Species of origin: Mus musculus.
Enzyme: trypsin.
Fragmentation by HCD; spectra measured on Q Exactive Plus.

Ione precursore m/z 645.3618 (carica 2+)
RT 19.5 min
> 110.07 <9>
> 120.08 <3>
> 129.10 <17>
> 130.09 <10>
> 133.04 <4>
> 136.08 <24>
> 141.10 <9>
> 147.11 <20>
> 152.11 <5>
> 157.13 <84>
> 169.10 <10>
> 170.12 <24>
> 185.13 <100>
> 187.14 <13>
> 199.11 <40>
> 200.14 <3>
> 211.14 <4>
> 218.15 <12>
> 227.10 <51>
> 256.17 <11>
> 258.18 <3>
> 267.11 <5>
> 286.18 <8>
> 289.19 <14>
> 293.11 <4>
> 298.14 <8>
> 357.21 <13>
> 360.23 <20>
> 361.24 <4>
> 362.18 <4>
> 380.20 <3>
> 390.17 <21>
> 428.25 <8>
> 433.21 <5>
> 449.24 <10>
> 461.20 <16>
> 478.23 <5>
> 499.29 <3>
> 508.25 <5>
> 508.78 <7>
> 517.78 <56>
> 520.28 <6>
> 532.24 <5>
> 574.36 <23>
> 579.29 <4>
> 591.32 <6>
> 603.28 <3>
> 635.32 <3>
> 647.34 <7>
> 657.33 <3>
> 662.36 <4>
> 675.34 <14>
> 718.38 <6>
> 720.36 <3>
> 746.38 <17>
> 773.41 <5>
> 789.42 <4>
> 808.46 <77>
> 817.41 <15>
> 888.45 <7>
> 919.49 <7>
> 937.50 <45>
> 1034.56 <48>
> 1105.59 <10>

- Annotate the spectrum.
  129.10 -> y1-H2O, 130.09 -> y1-NH3, 136.08 -> imm Y, 141.10 -> AP-CO internal, 147.11 -> y1, 157.13 -> a2, 169.10 -> AP internal, 185.13 -> b2, 199.11 -> PE-CO internal, 200.14 -> y2-H2O, 218.15 -> y2, 227.10 -> PE internal, 256.17 -> b3, 286.18 -> AK[hydroxyisobutyryl] internal, 289.19 -> y3, 293.11 -> EY internal, 298.14 -> APE internal, 357.21 -> AK[hydroxyisobutyryl]A internal, 360.23 -> y4, 390.17 -> PEY internal, 428.25 -> AK[hydroxyisobutyryl]AA internal, 449.24 -> YAK[hydroxyisobutyryl] internal, 461.20 -> APEY internal, 508.78 -> y9-H2O++, 517.78 -> y9++, 520.28 -> YAK[hydroxyisobutyryl]A internal, 574.36 -> y5, 675.34 -> PEYAK[hydroxyisobutyryl] internal, 746.38 -> PEYAK[hydroxyisobutyryl]A internal, 808.46 -> y7, 919.49 -> y8-H2O, 937.50 -> y8, 1034.56 -> y9, 1105.59 -> y10

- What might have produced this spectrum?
  ALAPEYAK[hydroxyisobutyryl]AAAK
Assignment confidence: probable